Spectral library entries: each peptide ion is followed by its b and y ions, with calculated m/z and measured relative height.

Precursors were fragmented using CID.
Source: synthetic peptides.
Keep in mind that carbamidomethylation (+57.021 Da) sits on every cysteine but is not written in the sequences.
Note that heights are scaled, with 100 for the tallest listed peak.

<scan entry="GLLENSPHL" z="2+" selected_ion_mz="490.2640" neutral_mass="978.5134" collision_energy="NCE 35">
<peak_list>
<p mz="171.113" ab="8.6" ion="b2"/>
<p mz="227.126" ab="0.2" ion="y4^2"/>
<p mz="269.161" ab="5.0" ion="y2"/>
<p mz="284.148" ab="15.2" ion="y5^2"/>
<p mz="284.197" ab="15.2" ion="b3"/>
<p mz="348.669" ab="0.6" ion="y6^2"/>
<p mz="366.214" ab="17.1" ion="y3"/>
<p mz="405.211" ab="100.0" ion="y7^2"/>
<p mz="413.239" ab="16.0" ion="b4"/>
<p mz="424.717" ab="3.0" ion="b8^2"/>
<p mz="453.246" ab="22.3" ion="y4"/>
<p mz="527.282" ab="8.8" ion="b5"/>
<p mz="567.289" ab="33.8" ion="y5"/>
<p mz="614.314" ab="5.3" ion="b6"/>
<p mz="696.331" ab="42.2" ion="y6"/>
<p mz="711.367" ab="0.5" ion="b7"/>
<p mz="809.415" ab="29.0" ion="y7"/>
<p mz="848.426" ab="0.3" ion="b8"/>
</peak_list>
</scan>

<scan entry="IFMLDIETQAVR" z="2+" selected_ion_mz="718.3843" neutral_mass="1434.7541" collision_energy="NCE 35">
<peak_list>
<p mz="261.160" ab="22.6" ion="b2"/>
<p mz="274.187" ab="15.7" ion="y2"/>
<p mz="345.224" ab="24.2" ion="y3"/>
<p mz="352.190" ab="0.3" ion="y6^2"/>
<p mz="392.200" ab="31.9" ion="b3"/>
<p mz="473.283" ab="27.9" ion="y4"/>
<p mz="505.284" ab="18.7" ion="b4"/>
<p mz="522.788" ab="0.7" ion="y9^2"/>
<p mz="574.331" ab="53.5" ion="y5"/>
<p mz="588.308" ab="26.1" ion="y10^2"/>
<p mz="620.311" ab="40.4" ion="b5"/>
<p mz="661.842" ab="10.6" ion="y11^2"/>
<p mz="703.373" ab="83.0" ion="y6"/>
<p mz="733.395" ab="23.6" ion="b6"/>
<p mz="816.457" ab="44.9" ion="y7"/>
<p mz="862.438" ab="27.2" ion="b7"/>
<p mz="931.484" ab="100.0" ion="y8"/>
<p mz="963.486" ab="12.3" ion="b8"/>
<p mz="1044.568" ab="51.4" ion="y9"/>
<p mz="1091.544" ab="22.7" ion="b9"/>
<p mz="1162.581" ab="26.3" ion="b10"/>
<p mz="1175.609" ab="54.1" ion="y10"/>
<p mz="1261.650" ab="33.8" ion="b11"/>
<p mz="1322.677" ab="1.5" ion="y11"/>
</peak_list>
</scan>

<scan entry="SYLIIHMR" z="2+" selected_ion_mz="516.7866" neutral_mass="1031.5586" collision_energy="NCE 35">
<peak_list>
<p mz="175.119" ab="5.0" ion="y1"/>
<p mz="251.103" ab="40.8" ion="b2"/>
<p mz="278.655" ab="5.0" ion="y4^2"/>
<p mz="306.159" ab="16.2" ion="y2"/>
<p mz="335.197" ab="7.1" ion="y5^2"/>
<p mz="364.187" ab="57.2" ion="b3"/>
<p mz="364.211" ab="57.2" ion="b6^2"/>
<p mz="391.739" ab="58.8" ion="y6^2"/>
<p mz="443.218" ab="51.7" ion="y3"/>
<p mz="473.271" ab="10.9" ion="y7^2"/>
<p mz="477.271" ab="29.5" ion="b4"/>
<p mz="556.302" ab="100.0" ion="y4"/>
<p mz="590.355" ab="8.4" ion="b5"/>
<p mz="669.386" ab="76.2" ion="y5"/>
<p mz="727.414" ab="12.4" ion="b6"/>
<p mz="782.471" ab="46.6" ion="y6"/>
<p mz="858.454" ab="7.5" ion="b7"/>
<p mz="945.534" ab="0.3" ion="y7"/>
</peak_list>
</scan>

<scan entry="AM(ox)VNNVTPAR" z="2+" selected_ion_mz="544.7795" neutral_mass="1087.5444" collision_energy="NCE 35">
<peak_list>
<p mz="175.119" ab="4.4" ion="y1"/>
<p mz="219.080" ab="16.4" ion="b2"/>
<p mz="246.156" ab="1.4" ion="y2"/>
<p mz="272.166" ab="0.4" ion="y5^2"/>
<p mz="318.148" ab="8.3" ion="b3"/>
<p mz="329.188" ab="0.3" ion="y6^2"/>
<p mz="343.209" ab="83.4" ion="y3"/>
<p mz="386.209" ab="0.3" ion="y7^2"/>
<p mz="432.191" ab="6.4" ion="b4"/>
<p mz="435.743" ab="3.1" ion="y8^2"/>
<p mz="444.257" ab="100.0" ion="y4"/>
<p mz="509.261" ab="5.2" ion="y9^2"/>
<p mz="543.325" ab="0.1" ion="y5"/>
<p mz="645.302" ab="42.1" ion="b6"/>
<p mz="657.368" ab="15.6" ion="y6"/>
<p mz="746.350" ab="32.0" ion="b7"/>
<p mz="771.411" ab="27.6" ion="y7"/>
<p mz="843.403" ab="0.6" ion="b8"/>
<p mz="870.479" ab="43.6" ion="y8"/>
<p mz="914.440" ab="3.5" ion="b9"/>
</peak_list>
</scan>

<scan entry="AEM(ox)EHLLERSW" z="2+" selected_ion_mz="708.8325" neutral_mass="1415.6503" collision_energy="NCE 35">
<peak_list>
<p mz="201.087" ab="0.8" ion="b2"/>
<p mz="205.097" ab="1.8" ion="y1"/>
<p mz="292.129" ab="2.2" ion="y2"/>
<p mz="307.616" ab="1.1" ion="b5^2"/>
<p mz="348.122" ab="2.8" ion="b3"/>
<p mz="364.158" ab="1.4" ion="b6^2"/>
<p mz="402.224" ab="0.8" ion="y6^2"/>
<p mz="448.230" ab="25.0" ion="y3"/>
<p mz="470.754" ab="10.7" ion="y7^2"/>
<p mz="477.165" ab="6.0" ion="b4"/>
<p mz="485.221" ab="0.6" ion="b8^2"/>
<p mz="535.275" ab="2.0" ion="y8^2"/>
<p mz="563.271" ab="20.9" ion="b9^2"/>
<p mz="577.273" ab="34.5" ion="y4"/>
<p mz="606.788" ab="41.3" ion="b10^2"/>
<p mz="608.793" ab="25.9" ion="y9^2"/>
<p mz="614.224" ab="13.0" ion="b5"/>
<p mz="673.314" ab="10.7" ion="y10^2"/>
<p mz="690.357" ab="100.0" ion="y5"/>
<p mz="727.308" ab="16.2" ion="b6"/>
<p mz="803.441" ab="27.0" ion="y6"/>
<p mz="840.392" ab="15.4" ion="b7"/>
<p mz="940.500" ab="16.6" ion="y7"/>
<p mz="969.435" ab="12.9" ion="b8"/>
<p mz="1069.542" ab="7.3" ion="y8"/>
<p mz="1125.536" ab="1.5" ion="b9"/>
<p mz="1212.568" ab="5.8" ion="b10"/>
<p mz="1216.578" ab="2.0" ion="y9"/>
</peak_list>
</scan>

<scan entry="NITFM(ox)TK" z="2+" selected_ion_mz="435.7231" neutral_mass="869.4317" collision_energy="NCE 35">
<peak_list>
<p mz="147.113" ab="0.3" ion="y1"/>
<p mz="228.134" ab="29.5" ion="b2"/>
<p mz="248.160" ab="0.5" ion="y2"/>
<p mz="322.160" ab="0.5" ion="y5^2"/>
<p mz="329.182" ab="2.9" ion="b3"/>
<p mz="378.702" ab="1.7" ion="y6^2"/>
<p mz="395.196" ab="0.8" ion="y3"/>
<p mz="542.264" ab="8.0" ion="y4"/>
<p mz="623.286" ab="0.4" ion="b5"/>
<p mz="643.312" ab="100.0" ion="y5"/>
<p mz="724.333" ab="0.5" ion="b6"/>
<p mz="756.396" ab="0.3" ion="y6"/>
</peak_list>
</scan>

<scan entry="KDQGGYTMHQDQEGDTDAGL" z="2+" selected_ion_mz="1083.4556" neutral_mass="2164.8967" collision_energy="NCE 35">
<peak_list>
<p mz="372.188" ab="0.7" ion="b3"/>
<p mz="375.187" ab="1.3" ion="y4"/>
<p mz="429.209" ab="0.8" ion="b4"/>
<p mz="476.235" ab="3.8" ion="y5"/>
<p mz="486.231" ab="1.2" ion="b5"/>
<p mz="591.262" ab="0.4" ion="y6"/>
<p mz="631.267" ab="3.6" ion="b11^2"/>
<p mz="643.268" ab="0.2" ion="y12^2"/>
<p mz="648.284" ab="3.5" ion="y7"/>
<p mz="649.294" ab="8.5" ion="b6"/>
<p mz="695.296" ab="2.2" ion="b12^2"/>
<p mz="750.342" ab="5.9" ion="b7"/>
<p mz="759.312" ab="5.6" ion="y14^2"/>
<p mz="759.818" ab="5.6" ion="b13^2"/>
<p mz="777.326" ab="4.7" ion="y8"/>
<p mz="788.328" ab="3.7" ion="b14^2"/>
<p mz="840.844" ab="1.0" ion="y15^2"/>
<p mz="845.842" ab="39.8" ion="b15^2"/>
<p mz="869.355" ab="0.9" ion="y16^2"/>
<p mz="881.382" ab="16.8" ion="b8"/>
<p mz="896.366" ab="11.6" ion="b16^2"/>
<p mz="897.865" ab="1.7" ion="y17^2"/>
<p mz="905.385" ab="15.6" ion="y9"/>
<p mz="953.879" ab="100.0" ion="b17^2"/>
<p mz="961.895" ab="11.0" ion="y18^2"/>
<p mz="989.398" ab="49.6" ion="b18^2"/>
<p mz="1018.441" ab="63.2" ion="b9"/>
<p mz="1019.408" ab="13.3" ion="y19^2"/>
<p mz="1020.412" ab="4.9" ion="y10"/>
<p mz="1146.500" ab="21.3" ion="b10"/>
<p mz="1148.470" ab="9.1" ion="y11"/>
<p mz="1261.527" ab="43.8" ion="b11"/>
<p mz="1285.529" ab="24.8" ion="y12"/>
<p mz="1389.585" ab="13.1" ion="b12"/>
<p mz="1416.570" ab="9.0" ion="y13"/>
<p mz="1517.617" ab="9.9" ion="y14"/>
<p mz="1518.628" ab="23.1" ion="b13"/>
<p mz="1575.649" ab="3.3" ion="b14"/>
<p mz="1680.681" ab="2.4" ion="y15"/>
<p mz="1690.676" ab="14.5" ion="b15"/>
<p mz="1737.702" ab="1.5" ion="y16"/>
<p mz="1791.724" ab="0.6" ion="b16"/>
<p mz="1794.724" ab="3.3" ion="y17"/>
<p mz="1906.751" ab="1.6" ion="b17"/>
<p mz="1922.782" ab="0.9" ion="y18"/>
</peak_list>
</scan>